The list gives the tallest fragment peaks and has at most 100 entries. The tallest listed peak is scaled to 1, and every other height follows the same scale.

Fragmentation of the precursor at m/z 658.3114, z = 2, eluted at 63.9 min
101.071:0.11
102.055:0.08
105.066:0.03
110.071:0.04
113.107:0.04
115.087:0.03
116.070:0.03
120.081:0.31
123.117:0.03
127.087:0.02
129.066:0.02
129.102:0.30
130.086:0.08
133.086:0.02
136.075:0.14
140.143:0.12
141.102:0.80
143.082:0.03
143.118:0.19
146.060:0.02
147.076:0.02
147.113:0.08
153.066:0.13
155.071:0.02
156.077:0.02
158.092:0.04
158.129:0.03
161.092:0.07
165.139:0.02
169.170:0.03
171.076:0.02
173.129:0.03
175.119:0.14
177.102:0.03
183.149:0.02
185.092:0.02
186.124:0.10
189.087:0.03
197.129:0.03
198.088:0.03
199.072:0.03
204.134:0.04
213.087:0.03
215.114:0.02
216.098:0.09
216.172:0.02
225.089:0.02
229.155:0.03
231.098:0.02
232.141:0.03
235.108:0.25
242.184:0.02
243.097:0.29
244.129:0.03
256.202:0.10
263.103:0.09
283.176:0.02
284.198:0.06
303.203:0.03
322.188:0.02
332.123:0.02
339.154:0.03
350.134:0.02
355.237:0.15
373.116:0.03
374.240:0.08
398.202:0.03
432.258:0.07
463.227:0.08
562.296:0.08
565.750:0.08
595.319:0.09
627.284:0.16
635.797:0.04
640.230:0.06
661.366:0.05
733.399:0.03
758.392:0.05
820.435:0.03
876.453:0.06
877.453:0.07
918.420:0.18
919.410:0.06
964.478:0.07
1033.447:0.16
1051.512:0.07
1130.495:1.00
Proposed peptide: [+57.0215]-KPDC[+57.0215]YYSIGR (80%) / K[+57.0215]PDC[+57.0215]YYSIGR (10%)
Localization is not certain.
From protein: Carboxypeptidase M (CPM, P14384) | Location: 135-144 | Taxon: Homo sapiens | Precursor neutral mass: 1314.608 Da
Peak annotations (best match):
175.119: y1
232.141: y2
432.258: y4
595.319: y5
758.392: y6
918.420: y7
1033.447: y8
1130.495: y9
565.750: y9^2
186.124: b1
283.176: b2
398.202: b3
158.092: y1-NH3
215.114: y2-NH3
158.129: a1
373.116: int PDC[+57.0215]
136.075: Y immonium

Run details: The sample originates from Homo sapiens. Conditions of this sample: material: skin stratum corneum (tape strip); clinical group: normal skin. Proteolysis: trypsin. Which instrument and fragmentation? Q Exactive and HCD.